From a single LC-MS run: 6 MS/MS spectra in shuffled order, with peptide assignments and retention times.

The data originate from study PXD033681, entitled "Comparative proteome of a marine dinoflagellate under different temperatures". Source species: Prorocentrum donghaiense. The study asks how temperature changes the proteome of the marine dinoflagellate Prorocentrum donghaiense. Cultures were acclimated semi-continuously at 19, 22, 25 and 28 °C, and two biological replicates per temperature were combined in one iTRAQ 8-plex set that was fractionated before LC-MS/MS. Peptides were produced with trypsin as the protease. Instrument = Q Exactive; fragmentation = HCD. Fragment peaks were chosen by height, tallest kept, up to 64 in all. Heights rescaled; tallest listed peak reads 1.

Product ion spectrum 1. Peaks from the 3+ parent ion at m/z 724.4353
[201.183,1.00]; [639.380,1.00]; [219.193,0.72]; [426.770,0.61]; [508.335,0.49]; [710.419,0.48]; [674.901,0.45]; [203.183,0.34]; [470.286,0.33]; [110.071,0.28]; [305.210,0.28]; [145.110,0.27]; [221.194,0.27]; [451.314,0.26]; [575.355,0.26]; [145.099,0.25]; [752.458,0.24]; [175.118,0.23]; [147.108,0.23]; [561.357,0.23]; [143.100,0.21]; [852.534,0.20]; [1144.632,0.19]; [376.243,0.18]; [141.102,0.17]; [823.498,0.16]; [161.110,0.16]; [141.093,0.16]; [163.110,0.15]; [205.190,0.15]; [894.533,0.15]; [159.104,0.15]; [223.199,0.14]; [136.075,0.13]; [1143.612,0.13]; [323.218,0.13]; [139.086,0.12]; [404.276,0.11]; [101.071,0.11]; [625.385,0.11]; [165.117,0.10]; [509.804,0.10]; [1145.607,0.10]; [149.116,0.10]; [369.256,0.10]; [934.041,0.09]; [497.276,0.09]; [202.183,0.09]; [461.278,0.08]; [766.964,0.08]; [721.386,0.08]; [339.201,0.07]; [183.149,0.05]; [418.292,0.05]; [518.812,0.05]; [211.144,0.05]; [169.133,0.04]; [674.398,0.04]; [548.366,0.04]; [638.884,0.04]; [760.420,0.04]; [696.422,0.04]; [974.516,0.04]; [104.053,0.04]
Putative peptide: [iTRAQ8plex]-K[iTRAQ8plex]DSPLQAALMGK[iTRAQ8plex] 0.99
Interpreted peaks:
451.314  y1
508.335  y2
639.380  y3
752.458  y4
823.498  y5
894.533  y6
369.256  b1^2+
852.534  b2
426.770  b2^2+
470.286  b3^2+
518.812  b4^2+
575.355  b5^2+
674.901  b7^2+
710.419  b8^2+
766.964  b9^2+
461.278  b3-H2O^2+
509.804  b4-H2O^2+
339.201  internal-PLQ
101.071  imm(Q)
104.053  imm(M)
305.210  whole tag
RT (min): 39.5

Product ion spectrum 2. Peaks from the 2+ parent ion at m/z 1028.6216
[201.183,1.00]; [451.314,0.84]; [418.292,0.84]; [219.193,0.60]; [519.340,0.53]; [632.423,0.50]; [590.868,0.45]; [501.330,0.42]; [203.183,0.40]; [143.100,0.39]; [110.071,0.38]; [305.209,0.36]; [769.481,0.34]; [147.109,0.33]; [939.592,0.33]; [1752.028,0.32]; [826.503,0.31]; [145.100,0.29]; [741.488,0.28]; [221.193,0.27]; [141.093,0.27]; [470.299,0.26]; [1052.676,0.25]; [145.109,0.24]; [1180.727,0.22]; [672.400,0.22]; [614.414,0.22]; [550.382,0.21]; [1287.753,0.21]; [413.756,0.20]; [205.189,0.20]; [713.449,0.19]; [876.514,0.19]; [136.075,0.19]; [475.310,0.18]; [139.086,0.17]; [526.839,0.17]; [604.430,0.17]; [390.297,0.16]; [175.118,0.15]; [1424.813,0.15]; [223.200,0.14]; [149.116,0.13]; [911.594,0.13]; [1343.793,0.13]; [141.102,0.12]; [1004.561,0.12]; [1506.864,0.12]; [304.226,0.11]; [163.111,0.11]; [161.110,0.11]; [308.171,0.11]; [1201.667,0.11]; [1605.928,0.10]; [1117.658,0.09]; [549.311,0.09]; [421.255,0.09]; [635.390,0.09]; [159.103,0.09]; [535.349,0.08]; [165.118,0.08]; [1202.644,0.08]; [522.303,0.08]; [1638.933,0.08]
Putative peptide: [iTRAQ8plex]-LTLHGLLQYYVK[iTRAQ8plex] 0.99
Interpreted peaks:
451.314  y1
550.382  y2
713.449  y3
876.514  y4
1004.561  y5
1117.658  y6
1287.753  y8
1424.813  y9
1638.933  y11
418.292  b1
519.340  b2
632.423  b3
769.481  b4
826.503  b5
939.592  b6
470.299  b6^2+
1052.676  b7
526.839  b7^2+
1180.727  b8
590.868  b8^2+
1343.793  b9
672.400  b9^2+
1506.864  b10
1605.928  b11
501.330  b2-H2O
614.414  b3-H2O
390.297  a1
604.430  a3
741.488  a4
911.594  a6
308.171  internal-LHG
421.255  internal-LHGL
110.071  imm(H)
136.075  imm(Y)
305.209  whole tag
RT (min): 55.7

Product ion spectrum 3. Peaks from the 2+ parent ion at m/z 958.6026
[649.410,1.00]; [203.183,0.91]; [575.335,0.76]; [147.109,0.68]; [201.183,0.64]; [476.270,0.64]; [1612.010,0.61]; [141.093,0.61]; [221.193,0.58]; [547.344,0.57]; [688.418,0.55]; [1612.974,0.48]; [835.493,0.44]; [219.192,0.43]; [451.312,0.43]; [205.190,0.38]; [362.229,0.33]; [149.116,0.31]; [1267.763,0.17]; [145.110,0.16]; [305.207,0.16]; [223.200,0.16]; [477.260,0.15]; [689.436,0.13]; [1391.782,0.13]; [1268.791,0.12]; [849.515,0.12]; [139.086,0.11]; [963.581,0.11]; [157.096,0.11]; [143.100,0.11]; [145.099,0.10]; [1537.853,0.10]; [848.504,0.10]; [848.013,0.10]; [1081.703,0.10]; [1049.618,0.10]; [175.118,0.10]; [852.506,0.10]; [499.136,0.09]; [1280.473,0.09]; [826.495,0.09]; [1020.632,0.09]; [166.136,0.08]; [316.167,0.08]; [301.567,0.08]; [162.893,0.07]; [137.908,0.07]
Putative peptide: [iTRAQ8plex]-GNVLFK[iTRAQ8plex]PTK[iTRAQ8plex] 0.99
Interpreted peaks:
451.312  y1
649.410  y3
1081.703  y4
362.229  b1
476.270  b2
575.335  b3
688.418  b4
835.493  b5
547.344  a3
305.207  whole tag
RT (min): 25.7

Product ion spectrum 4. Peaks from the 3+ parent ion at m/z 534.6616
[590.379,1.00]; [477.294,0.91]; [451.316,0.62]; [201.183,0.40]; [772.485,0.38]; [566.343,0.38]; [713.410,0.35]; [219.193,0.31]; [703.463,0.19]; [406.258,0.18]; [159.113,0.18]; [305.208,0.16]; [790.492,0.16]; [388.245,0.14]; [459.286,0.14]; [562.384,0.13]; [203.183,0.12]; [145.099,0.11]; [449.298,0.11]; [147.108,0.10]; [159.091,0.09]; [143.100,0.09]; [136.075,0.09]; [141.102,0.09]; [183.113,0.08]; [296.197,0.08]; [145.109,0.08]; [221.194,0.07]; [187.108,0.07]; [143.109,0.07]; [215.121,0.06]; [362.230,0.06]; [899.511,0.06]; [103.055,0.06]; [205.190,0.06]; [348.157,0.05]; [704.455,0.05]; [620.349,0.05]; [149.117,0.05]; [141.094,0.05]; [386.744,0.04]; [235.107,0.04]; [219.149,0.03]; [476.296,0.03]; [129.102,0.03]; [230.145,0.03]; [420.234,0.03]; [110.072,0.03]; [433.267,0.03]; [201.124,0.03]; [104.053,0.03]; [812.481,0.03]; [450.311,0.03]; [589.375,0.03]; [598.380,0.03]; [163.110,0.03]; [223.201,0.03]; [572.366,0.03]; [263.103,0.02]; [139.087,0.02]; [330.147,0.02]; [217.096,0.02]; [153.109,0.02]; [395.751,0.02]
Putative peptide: [iTRAQ8plex]-TALISVFDK[iTRAQ8plex] 0.99
Interpreted peaks:
451.316  y1
566.343  y2
713.410  y3
812.481  y4
899.511  y5
406.258  b1
477.294  b2
590.379  b3
703.463  b4
790.492  b5
459.286  b2-H2O
572.366  b3-H2O
772.485  b5-H2O
449.298  a2
562.384  a3
159.113  internal-SV-CO
183.113  internal-IS-H2O
187.108  internal-SV
201.124  internal-IS
235.107  internal-FD-CO
263.103  internal-FD
305.208  whole tag
RT (min): 54.7

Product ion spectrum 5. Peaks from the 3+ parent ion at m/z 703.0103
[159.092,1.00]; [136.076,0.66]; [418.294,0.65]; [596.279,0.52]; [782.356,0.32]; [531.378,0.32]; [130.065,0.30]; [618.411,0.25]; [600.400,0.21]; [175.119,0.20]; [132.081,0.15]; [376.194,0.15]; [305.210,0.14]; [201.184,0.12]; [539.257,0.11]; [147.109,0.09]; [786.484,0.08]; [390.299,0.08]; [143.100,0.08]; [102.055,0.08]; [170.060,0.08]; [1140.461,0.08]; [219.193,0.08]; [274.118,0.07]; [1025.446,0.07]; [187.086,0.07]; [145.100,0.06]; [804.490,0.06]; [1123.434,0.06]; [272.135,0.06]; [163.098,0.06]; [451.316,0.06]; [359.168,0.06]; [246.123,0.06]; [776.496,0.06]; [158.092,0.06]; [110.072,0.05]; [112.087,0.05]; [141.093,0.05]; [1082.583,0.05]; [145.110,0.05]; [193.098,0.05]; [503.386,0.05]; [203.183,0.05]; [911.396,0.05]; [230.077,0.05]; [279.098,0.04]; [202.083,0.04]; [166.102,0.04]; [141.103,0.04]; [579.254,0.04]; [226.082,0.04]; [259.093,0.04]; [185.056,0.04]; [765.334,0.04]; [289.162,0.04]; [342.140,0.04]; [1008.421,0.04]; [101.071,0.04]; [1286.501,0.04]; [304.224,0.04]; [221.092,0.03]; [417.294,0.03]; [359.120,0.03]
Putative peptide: [iTRAQ8plex]-LVTWYDNEWGYSNR 0.99
Interpreted peaks:
175.119  y1
289.162  y2
376.194  y3
539.257  y4
596.279  y5
782.356  y6
911.396  y7
1025.446  y8
1140.461  y9
418.294  b1
618.411  b3
804.490  b4
1082.583  b6
158.092  y1-NH3
272.135  y2-NH3
359.168  y3-NH3
579.254  y5-NH3
765.334  y6-NH3
1008.421  y8-NH3
1123.434  y9-NH3
1286.501  y10-NH3
600.400  b3-H2O
786.484  b4-H2O
390.299  a1
776.496  a4
193.098  internal-GY-CO
202.083  internal-SN
221.092  internal-GY
230.077  internal-DN
279.098  internal-YD
359.120  internal-DNE
102.055  imm(E)
112.087  imm(R-NH3)
136.076  imm(Y)
159.092  imm(W)
305.210  whole tag
RT (min): 57.1

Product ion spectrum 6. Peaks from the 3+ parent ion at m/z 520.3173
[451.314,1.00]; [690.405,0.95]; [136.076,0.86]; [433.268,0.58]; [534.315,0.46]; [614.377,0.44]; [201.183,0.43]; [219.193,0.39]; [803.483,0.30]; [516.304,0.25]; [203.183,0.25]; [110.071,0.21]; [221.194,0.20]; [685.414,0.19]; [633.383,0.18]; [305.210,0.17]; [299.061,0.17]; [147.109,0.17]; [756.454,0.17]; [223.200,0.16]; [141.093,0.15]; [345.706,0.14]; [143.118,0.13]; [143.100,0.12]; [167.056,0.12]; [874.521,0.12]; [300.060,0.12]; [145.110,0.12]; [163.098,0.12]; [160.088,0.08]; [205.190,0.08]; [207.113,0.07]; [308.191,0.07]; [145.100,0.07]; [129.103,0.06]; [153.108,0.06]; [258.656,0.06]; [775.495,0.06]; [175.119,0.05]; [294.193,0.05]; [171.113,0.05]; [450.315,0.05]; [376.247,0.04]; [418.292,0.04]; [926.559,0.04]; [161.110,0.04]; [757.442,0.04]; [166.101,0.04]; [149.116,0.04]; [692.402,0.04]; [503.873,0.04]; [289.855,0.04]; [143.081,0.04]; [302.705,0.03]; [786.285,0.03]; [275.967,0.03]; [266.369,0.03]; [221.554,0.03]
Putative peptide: [iTRAQ8plex]-QTVGLAAYK[iTRAQ8plex] 0.99
Interpreted peaks:
451.314  y1
614.377  y2
685.414  y3
756.454  y4
926.559  y6
433.268  b1
534.315  b2
633.383  b3
690.405  b4
803.483  b5
874.521  b6
516.304  b2-H2O
775.495  a5
143.081  internal-AA
143.118  internal-GL-CO
171.113  internal-GL
136.076  imm(Y)
305.210  whole tag
RT (min): 26.5